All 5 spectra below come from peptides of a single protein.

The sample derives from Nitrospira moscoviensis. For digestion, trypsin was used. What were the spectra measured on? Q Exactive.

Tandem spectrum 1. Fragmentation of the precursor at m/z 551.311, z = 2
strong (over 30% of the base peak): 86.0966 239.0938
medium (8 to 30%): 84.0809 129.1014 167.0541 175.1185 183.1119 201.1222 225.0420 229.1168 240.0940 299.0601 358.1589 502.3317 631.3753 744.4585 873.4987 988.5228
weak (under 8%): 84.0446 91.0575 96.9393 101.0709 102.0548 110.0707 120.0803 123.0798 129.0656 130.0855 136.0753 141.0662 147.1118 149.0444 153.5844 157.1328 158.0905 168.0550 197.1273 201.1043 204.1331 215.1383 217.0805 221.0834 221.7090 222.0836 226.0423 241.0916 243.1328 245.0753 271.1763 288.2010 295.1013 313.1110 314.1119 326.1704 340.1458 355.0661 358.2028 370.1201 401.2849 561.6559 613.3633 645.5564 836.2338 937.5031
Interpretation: IDELETLIR [secure]
Peak annotations: y1 (175.1185), y2 (288.2010), y3 (401.2849), y4 (502.3317), y5 (631.3753), y6 (744.4585), y7 (873.4987), y8 (988.5228), b2 (229.1168), b3 (358.1589), y1-NH3 (158.0905), y2-NH3 (271.1763), y5-H2O (613.3633), b3-H2O (340.1458), a2 (201.1222), internal TL-H2O (197.1273), internal TL (215.1383), internal DE-CO (217.0805), internal EL (243.1328), internal DE (245.0753), Imm-E-H2O (84.0446), Imm-L/I (86.0966), Imm-E (102.0548)

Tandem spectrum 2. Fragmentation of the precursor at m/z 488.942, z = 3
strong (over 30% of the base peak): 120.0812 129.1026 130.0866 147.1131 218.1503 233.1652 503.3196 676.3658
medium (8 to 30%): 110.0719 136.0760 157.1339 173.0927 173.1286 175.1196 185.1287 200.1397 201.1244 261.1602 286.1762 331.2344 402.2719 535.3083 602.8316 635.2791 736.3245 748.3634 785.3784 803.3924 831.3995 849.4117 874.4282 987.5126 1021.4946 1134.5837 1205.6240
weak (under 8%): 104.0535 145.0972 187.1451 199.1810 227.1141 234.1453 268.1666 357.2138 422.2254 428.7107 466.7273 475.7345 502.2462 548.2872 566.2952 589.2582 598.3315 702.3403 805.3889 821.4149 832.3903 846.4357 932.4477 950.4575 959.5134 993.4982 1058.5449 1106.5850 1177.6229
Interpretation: IFSREDTITALAK [secure]
Peak annotations: y1 (147.1131), y2 (218.1503), y3 (331.2344), y4 (402.2719), y5 (503.3196), y11 2+ (602.8316), y12 2+ (676.3658), b2 (261.1602), b6 (748.3634), b7 (849.4117), b10 (1134.5837), y1-H2O (129.1026), y1-NH3 (130.0866), y2-H2O (200.1397), y2-NH3 (201.1244), b7-H2O (831.3995), b7-NH3 (832.3903), a2 (233.1652), a7 (821.4149), a10 (1106.5850), internal TA-CO (145.0972), internal AL-CO (157.1339), internal TA (173.0927), internal AL (185.1287), internal ITA-H2O (268.1666), internal ITA (286.1762), internal TALA (357.2138), Imm-F (120.0812)

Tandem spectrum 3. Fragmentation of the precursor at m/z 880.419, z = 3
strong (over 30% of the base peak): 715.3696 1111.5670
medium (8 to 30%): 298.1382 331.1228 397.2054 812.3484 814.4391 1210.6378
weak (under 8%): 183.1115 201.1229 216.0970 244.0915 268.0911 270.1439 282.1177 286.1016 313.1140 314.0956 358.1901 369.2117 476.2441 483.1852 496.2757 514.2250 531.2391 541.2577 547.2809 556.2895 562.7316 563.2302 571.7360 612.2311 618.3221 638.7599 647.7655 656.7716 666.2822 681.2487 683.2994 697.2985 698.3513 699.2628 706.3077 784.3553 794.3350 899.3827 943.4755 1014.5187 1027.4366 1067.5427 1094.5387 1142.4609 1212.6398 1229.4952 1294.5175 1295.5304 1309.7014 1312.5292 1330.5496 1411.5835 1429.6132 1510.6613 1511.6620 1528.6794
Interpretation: GSHSNESLSQDSTVVPAEVPAATAER [secure]
Peak annotations: y4 (476.2441), y5 (547.2809), y6 (618.3221), y7 (715.3696), y7 2+ (358.1901), y8 (814.4391), y9 (943.4755), y10 (1014.5187), y11 (1111.5670), y11 2+ (556.2895), y12 (1210.6378), y13 (1309.7014), b3 (282.1177), b5 (483.1852), b6 (612.2311), b7 (699.2628), b8 (812.3484), b9 (899.3827), b10 (1027.4366), b10 2+ (514.2250), b11 (1142.4609), b11 2+ (571.7360), b12 (1229.4952), b13 (1330.5496), b14 (1429.6132), b15 (1528.6794), y7-NH3 (698.3513), y11-NH3 (1094.5387), b7-H2O (681.2487), b8-H2O (794.3350), b11-H2O 2+ (562.7316), b11-NH3 2+ (563.2302), b13-H2O (1312.5292), b13-H2O 2+ (656.7716), b14-H2O (1411.5835), b14-H2O 2+ (706.3077), b15-H2O (1510.6613), b15-NH3 (1511.6620), a8 (784.3553), internal SL-H2O (183.1115), internal SL (201.1229), internal SQ (216.0970), internal NE (244.0915), internal PAE (298.1382), internal SNE-H2O (313.1140), internal SNE (331.1228), internal VPAE (397.2054), internal PAATAE (541.2577)

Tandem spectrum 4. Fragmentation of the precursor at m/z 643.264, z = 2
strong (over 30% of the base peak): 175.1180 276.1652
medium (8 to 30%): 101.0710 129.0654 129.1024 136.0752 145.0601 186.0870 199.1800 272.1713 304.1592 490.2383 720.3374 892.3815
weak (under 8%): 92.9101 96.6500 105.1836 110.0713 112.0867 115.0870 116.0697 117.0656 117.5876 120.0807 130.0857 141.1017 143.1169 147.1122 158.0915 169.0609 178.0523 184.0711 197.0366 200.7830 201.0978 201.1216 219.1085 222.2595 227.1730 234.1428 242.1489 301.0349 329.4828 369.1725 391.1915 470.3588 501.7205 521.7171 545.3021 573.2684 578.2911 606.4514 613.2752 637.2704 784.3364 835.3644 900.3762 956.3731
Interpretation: GSGQGDFM[Oxidation]WER [secure]
Peak annotations: y1 (175.1180), y2 (304.1592), y3 (490.2383), y4 (637.2704), y5 (784.3364), b2 (145.0601), y1-NH3 (158.0915), y5-CH4SO (720.3374), y6-CH4SO (835.3644), b3-H2O (184.0711), a2 (117.0656), Imm-Q (101.0710), Imm-R-NH3 (112.0867), Imm-F (120.0807)

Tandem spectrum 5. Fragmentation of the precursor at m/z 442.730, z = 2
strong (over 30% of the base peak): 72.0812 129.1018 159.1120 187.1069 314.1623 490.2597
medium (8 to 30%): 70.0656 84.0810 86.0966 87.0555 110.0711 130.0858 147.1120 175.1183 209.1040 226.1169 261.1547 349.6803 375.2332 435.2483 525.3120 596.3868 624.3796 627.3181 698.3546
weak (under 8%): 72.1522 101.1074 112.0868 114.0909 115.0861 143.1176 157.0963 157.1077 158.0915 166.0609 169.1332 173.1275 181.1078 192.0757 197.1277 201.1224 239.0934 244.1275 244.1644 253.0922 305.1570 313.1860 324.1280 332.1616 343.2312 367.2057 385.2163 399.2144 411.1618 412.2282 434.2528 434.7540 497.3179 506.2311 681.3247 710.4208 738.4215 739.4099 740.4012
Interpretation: SVAHDSLR [secure]
Peak annotations: y1 (175.1183), y3 (375.2332), y4 (490.2597), y5 (627.3181), y5 2+ (314.1623), y6 (698.3546), y6 2+ (349.6803), y7 2+ (399.2144), b2 (187.1069), y1-H2O (157.1077), y1-NH3 (158.0915), y5-H2O 2+ (305.1570), y6-NH3 (681.3247), a2 (159.1120), internal SL-CO (173.1275), internal AH-CO (181.1078), internal SL (201.1224), internal AH (209.1040), internal HD (253.0922), internal AHD (324.1280), internal AHDS (411.1618), Imm-V (72.0812), Imm-L/I (86.0966), Imm-H (110.0711), Imm-R-NH3 (112.0868)
Looks chimeric with: RPSAIVNK [z=2] - y1 (147.1120), y2 (261.1547), b4 (412.2282), b5 (525.3120), b6 (624.3796), b7 (738.4215)

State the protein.
Putative Tn7-like transposition protein C (NITMOv2_0118, A0A0K2G6J0).

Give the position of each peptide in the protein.
IFSREDTITALAK (41-53), IDELETLIR (120-128), GSGQGDFMWER (301-311), SVAHDSLR (383-390), GSHSNESLSQDSTVVPAEVPAATAER (461-486).

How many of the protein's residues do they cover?
The sequence coverage is 67 of 530 residues, equal to 13%.